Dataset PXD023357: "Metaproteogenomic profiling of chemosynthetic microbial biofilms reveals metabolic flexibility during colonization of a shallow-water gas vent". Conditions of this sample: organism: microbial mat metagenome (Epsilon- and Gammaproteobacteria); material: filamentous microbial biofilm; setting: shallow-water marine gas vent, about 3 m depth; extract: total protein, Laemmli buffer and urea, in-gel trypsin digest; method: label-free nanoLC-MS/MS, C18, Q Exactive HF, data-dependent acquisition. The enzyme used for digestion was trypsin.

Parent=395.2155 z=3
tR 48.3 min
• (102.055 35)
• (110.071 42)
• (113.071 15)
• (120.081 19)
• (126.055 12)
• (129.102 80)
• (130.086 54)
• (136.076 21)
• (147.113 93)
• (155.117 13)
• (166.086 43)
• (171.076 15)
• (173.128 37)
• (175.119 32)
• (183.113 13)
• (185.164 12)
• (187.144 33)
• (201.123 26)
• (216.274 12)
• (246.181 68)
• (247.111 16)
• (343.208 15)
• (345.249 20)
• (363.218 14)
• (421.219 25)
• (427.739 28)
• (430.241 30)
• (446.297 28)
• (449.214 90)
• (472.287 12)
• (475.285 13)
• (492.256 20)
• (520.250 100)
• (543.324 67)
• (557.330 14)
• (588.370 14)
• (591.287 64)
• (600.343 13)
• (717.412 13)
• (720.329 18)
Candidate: ESIHAAETVVK, probability 99%
Monoisotopic mass: 1182.6245 Da
Precursor error: +0.2 ppm
Bonds covered: 6 of 10
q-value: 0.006
Neutral mass: 1182.625 Da
Marked peaks: a1 = 102.055; immonium H = 110.071; y1-H2O = 129.102; y1-NH3 = 130.086; y1 = 147.113; y3²⁺ = 173.128; internal SI-H2O = 183.113; internal SI = 201.123; y2 = 246.181; y3 = 345.249; y8²⁺ = 427.739; y4 = 446.297; b4-H2O = 449.214; b5-H2O = 520.250; y5-H2O = 557.330; b6-H2O = 591.287; y7 = 717.412; b7-H2O = 720.329